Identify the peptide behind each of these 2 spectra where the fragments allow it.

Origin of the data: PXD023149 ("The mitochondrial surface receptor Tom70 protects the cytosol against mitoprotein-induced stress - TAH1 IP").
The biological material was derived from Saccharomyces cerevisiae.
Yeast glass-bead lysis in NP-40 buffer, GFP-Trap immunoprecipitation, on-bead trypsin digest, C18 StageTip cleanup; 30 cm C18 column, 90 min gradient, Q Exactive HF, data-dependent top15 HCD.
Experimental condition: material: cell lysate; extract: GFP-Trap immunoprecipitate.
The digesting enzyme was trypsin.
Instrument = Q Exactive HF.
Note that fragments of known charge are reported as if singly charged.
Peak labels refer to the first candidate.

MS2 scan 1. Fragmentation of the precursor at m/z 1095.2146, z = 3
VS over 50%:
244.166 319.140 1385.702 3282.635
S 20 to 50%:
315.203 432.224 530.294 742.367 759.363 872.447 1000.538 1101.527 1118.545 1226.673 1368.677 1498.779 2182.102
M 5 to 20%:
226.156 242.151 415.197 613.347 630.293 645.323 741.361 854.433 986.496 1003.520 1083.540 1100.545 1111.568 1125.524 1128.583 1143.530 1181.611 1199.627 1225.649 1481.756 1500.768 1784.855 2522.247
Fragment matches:
y6++: 415.197
y5+: 742.367
b10-NH3+: 986.496
b10+: 1003.520
b11-NH3+: 1083.540
b11+: 1100.545
y22-H2O++: 1181.611
b14-H2O+: 1368.677
Interpretation: YAPVSN[Deamidated]LSAVPTNARAVGVGSTLNNSEM[Oxidation]YKR (40%) / other (60%)

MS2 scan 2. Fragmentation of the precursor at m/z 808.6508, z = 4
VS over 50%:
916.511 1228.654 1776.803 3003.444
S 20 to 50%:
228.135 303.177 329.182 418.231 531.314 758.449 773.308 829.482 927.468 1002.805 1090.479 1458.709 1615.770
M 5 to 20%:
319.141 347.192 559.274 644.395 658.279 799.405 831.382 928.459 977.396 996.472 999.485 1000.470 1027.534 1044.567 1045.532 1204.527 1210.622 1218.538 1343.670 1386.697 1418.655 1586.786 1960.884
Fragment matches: none
Interpretation: no peptide assigned